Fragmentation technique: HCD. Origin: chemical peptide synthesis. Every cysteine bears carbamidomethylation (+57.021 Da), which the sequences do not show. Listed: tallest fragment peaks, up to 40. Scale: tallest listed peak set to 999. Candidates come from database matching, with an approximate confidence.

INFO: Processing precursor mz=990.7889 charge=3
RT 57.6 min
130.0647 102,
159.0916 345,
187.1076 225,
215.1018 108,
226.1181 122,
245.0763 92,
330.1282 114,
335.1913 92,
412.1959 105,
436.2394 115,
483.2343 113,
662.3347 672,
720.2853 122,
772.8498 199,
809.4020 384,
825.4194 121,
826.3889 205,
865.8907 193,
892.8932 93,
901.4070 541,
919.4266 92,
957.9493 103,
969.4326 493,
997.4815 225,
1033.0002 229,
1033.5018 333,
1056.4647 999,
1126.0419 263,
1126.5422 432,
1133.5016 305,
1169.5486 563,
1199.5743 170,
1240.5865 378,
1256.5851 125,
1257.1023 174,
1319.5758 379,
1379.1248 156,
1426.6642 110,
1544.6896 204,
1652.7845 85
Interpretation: DVDENFWARWPGAWALSCFPETTSK (firm, 99%)
Modified residues: only the fixed ones | Elemental formula: C136H188N34O40S | Mass error: +0.2 ppm | Explained intensity: 94% | Backbone bonds with an ion: 18 of 24 | Stretches of unproven order: D1-V2, P11-A13, P20-E21, T23-K25
Peak labels: 159.0916: y3-H2O^2, 187.1076: a2, 215.1018: b2, 226.1181: PGA internal, 245.0763: DE internal, 330.1282: b3, 335.1913: y3, 412.1959: WPGA internal, 436.2394: y4, 483.2343: PGAWA internal, 662.3347: y6, 720.2853: b6, 772.8498: b13^2, 809.4020: y7, 826.3889: y15^2, 865.8907: b14^2, 892.8932: b15-NH3^2, 901.4070: b15^2, 919.4266: y16^2, 957.9493: b16^2, 969.4326: y8, 997.4815: y17^2, 1033.0002: y18^2, 1033.5018: y18^2 isotope, 1056.4647: y9, 1126.0419: y19^2, 1126.5422: y19^2 isotope, 1133.5016: b9, 1169.5486: y10, 1199.5743: y20^2, 1240.5865: y11, 1256.5851: y21^2, 1319.5758: b10, 1426.6642: y12, 1544.6896: b13